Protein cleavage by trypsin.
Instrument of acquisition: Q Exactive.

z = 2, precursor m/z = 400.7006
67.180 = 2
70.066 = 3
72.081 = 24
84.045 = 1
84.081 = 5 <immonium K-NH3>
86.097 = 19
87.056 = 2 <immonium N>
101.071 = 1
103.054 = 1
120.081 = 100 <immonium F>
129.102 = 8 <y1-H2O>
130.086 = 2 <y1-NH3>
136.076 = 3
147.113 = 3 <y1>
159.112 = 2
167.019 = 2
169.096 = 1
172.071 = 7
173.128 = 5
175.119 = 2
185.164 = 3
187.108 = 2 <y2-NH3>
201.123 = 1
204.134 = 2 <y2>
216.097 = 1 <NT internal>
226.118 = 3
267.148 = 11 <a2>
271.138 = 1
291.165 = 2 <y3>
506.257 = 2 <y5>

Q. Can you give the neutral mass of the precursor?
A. In daltons, 799.387, from (m/z − 1.00728) × 2.

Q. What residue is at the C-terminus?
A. Lysine (K).

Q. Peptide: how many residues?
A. Peptide length = 7 residues.

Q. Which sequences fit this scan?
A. FFNTSGK
ID confidence: 0.98

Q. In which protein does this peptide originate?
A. Transcriptional regulator, Spx/MgsR family protein (BG04_1994, A0A0B6AK15), residues 57 to 63.